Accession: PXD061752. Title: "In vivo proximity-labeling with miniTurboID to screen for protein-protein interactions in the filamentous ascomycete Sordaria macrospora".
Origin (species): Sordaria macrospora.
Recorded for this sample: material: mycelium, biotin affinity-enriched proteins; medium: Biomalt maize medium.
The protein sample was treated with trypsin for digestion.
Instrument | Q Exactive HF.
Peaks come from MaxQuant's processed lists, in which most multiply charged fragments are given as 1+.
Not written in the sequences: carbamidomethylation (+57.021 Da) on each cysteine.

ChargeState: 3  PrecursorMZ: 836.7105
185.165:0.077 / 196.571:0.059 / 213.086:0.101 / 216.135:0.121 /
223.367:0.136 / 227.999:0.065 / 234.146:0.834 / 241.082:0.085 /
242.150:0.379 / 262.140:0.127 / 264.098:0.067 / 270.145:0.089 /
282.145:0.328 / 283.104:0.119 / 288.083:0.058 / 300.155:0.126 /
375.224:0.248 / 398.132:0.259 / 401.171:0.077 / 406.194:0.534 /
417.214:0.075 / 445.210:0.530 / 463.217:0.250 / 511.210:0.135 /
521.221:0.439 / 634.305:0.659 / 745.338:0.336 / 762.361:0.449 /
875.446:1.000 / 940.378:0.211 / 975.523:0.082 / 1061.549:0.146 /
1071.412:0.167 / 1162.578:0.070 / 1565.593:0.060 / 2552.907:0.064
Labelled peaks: 216.135 is y2-H2O; 234.146 is y2; 242.150 is internal IQ; 283.104 is b3-H2O; 288.083 is internal DGD; 398.132 is b4-H2O; 406.194 is y4; 511.210 is b5-H2O; 521.221 is y5; 634.305 is y6; 745.338 is y7-NH3; 762.361 is y7; 875.446 is y8; 940.378 is b8-H2O; 1061.549 is y10; 1071.412 is b9-H2O
Potential peptides:
- EGNDLYHEMQETSVIQLDGDSK | good, 90%
Elemental formula: C104H162N28O42S | Mass error: -1.0 ppm | Intensity explained: 68% | Bond coverage: 7 of 21 | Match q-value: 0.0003 | From protein: ATP synthase subunit beta (SMACR_04164, A0A8S8ZKG8) | Protein positions: 231-252 | Protein's organism: Sordaria macrospora | Measured neutral mass: 2507.110 Da | Order not fixed by the main ion series: E1-T12, S13-V14, G19-D20, S21-K22